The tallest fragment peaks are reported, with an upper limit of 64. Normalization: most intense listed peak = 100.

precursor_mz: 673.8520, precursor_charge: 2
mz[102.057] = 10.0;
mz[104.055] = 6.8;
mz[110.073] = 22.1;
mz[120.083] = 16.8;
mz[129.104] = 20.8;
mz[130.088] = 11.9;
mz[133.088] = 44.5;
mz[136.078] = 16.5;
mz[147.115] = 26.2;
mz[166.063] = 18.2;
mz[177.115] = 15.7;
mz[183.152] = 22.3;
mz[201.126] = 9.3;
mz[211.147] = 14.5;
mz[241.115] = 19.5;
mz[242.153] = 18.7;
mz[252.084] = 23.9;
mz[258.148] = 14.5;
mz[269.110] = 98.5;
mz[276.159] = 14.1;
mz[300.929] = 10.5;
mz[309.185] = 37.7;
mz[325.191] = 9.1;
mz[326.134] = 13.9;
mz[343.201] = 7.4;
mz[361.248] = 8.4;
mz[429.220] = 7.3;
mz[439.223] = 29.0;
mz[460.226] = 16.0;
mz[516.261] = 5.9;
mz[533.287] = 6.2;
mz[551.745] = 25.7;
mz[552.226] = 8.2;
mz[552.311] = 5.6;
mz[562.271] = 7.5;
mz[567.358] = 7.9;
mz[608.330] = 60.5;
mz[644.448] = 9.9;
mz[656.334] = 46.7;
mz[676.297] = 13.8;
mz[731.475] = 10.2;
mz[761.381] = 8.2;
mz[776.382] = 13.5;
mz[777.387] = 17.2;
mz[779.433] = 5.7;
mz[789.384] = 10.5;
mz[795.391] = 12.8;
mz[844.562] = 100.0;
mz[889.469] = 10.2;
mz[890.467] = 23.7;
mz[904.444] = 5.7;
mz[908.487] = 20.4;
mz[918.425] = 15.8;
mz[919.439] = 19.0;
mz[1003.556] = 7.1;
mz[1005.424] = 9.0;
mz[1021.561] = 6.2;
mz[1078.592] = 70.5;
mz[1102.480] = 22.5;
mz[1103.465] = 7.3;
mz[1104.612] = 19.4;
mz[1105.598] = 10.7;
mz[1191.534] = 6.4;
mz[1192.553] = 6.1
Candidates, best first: {"MHGLENLLYEK": 0.99}
Modifications: none
Calculated monoisotopic mass: 1345.6700 Da
Bond coverage: 9 of 10
Protein's organism: Carnobacterium maltaromaticum
Order not fixed by the main ion series: N6-L7
Peak labels: 102.06 (Imm-E), 104.06 (Imm-M), 110.07 (Imm-H), 129.10 (y1-H2O+), 130.09 (y1-NH3+), 136.08 (Imm-Y), 147.12 (y1+), 241.12 (a2+), 258.15 (y2-H2O+), 269.11 (b2+), 276.16 (y2+), 326.13 (b3+), 439.22 (y3+), 552.31 (y4+), 608.33 (y10++), 777.39 (b7-H2O+), 779.43 (y6+), 795.39 (b7+), 890.47 (b8-H2O+), 908.49 (y7+), 1003.56 (y8-H2O+), 1021.56 (y8+), 1078.59 (y9+)

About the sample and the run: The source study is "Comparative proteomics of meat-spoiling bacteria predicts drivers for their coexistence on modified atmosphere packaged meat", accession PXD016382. Experimental condition: material: bacterial cells; medium: meat simulation medium; time: exponential growth phase. Digestion enzyme: trypsin. Acquired on Q Exactive HF-X with HCD.